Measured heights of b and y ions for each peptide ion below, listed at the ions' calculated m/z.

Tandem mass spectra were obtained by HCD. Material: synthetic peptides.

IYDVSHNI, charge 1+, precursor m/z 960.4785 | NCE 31
246.145=0.165 (y2)
277.155=0.154 (b2)
383.204=1.000 (y3)
392.182=0.677 (b3)
470.236=0.730 (y4)
569.304=0.160 (y5)
684.331=0.180 (y6)
715.341=0.434 (b6)
829.384=0.639 (b7)
847.394=0.312 (y7)

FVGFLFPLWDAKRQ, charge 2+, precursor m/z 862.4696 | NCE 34
147.076=0.005 (y1)
247.144=0.242 (b2)
303.178=0.045 (y2)
304.166=0.393 (b3)
431.272=0.027 (y3)
451.234=0.103 (b4)
458.754=0.014 (y7^2+)
502.310=0.250 (y4)
507.280=0.152 (y8^2+)
564.318=0.050 (b5)
580.814=0.075 (y9^2+)
617.337=0.085 (y5)
637.356=0.006 (y10^2+)
710.890=0.004 (y11^2+)
711.384=0.027 (b12^2+)
711.386=0.027 (b6)
739.401=0.015 (y12^2+)
788.935=0.006 (y13^2+)
789.435=0.005 (b13^2+)
803.416=0.106 (y6)
916.500=0.064 (y7)
1013.553=1.000 (y8)
1160.621=0.402 (y9)
1273.705=0.183 (y10)
1420.774=0.024 (y11)
1421.762=0.009 (b12)
1477.795=0.156 (y12)
1576.863=0.005 (y13)

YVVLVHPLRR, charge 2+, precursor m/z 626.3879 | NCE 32
175.119=1.000 (y1)
263.139=0.482 (b2)
339.712=0.156 (y5^2+)
362.207=0.457 (b3)
445.788=0.120 (y7^2+)
475.292=0.200 (b4)
495.322=0.403 (y8^2+)
541.357=0.332 (y4)
678.416=0.235 (y5)
777.484=0.128 (y6)
989.637=0.192 (y8)
1077.657=0.226 (b9)